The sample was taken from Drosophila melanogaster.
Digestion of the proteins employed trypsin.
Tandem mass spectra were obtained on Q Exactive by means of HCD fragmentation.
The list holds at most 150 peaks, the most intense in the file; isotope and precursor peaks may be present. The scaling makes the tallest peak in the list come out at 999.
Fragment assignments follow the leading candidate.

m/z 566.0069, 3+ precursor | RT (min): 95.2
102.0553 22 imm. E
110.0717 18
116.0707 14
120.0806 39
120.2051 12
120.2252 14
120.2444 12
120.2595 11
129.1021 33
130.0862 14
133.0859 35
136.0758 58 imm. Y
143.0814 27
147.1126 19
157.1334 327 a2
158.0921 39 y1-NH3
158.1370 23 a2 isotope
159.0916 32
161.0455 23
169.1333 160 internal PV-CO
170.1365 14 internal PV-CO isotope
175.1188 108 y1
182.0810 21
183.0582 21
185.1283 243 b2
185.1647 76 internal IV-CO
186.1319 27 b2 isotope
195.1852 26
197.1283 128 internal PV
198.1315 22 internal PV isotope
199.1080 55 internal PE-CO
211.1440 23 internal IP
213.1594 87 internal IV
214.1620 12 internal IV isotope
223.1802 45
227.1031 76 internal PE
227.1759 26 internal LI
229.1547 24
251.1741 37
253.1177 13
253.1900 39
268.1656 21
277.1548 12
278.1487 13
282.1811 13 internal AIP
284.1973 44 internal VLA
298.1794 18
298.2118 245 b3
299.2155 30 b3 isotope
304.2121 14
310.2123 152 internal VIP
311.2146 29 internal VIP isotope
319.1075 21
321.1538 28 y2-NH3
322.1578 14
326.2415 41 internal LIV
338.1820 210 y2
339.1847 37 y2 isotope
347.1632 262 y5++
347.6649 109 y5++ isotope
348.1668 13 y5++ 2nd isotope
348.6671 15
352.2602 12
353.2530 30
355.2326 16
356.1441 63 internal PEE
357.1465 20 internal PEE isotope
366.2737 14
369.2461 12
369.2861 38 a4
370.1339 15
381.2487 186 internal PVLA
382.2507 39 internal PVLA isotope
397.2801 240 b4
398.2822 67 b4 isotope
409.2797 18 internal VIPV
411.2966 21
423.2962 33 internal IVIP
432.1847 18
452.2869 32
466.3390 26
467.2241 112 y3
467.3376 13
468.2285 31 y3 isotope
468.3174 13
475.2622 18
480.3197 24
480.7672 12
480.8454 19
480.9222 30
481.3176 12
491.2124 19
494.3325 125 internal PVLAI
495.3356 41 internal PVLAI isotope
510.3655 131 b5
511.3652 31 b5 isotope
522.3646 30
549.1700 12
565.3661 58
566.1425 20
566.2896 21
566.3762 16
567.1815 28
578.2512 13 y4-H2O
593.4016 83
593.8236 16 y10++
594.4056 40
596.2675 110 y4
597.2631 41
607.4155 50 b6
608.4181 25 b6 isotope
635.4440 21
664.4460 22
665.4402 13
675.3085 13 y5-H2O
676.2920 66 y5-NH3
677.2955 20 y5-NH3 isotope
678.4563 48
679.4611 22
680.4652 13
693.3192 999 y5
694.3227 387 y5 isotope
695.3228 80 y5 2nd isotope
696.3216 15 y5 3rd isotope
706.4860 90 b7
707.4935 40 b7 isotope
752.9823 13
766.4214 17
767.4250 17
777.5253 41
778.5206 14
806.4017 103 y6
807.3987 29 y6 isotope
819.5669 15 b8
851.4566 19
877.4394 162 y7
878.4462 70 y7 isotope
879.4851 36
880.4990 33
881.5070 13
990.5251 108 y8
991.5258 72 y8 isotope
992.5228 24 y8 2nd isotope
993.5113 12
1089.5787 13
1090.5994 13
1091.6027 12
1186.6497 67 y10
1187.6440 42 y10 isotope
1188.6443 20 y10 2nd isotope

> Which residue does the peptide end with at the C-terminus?
Residue: arginine (R).

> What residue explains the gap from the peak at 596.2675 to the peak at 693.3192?
A gap of 97.0517 fits proline (P), residue mass 97.0528.

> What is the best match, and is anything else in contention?
ALIVIPVLAIPEEYR - confident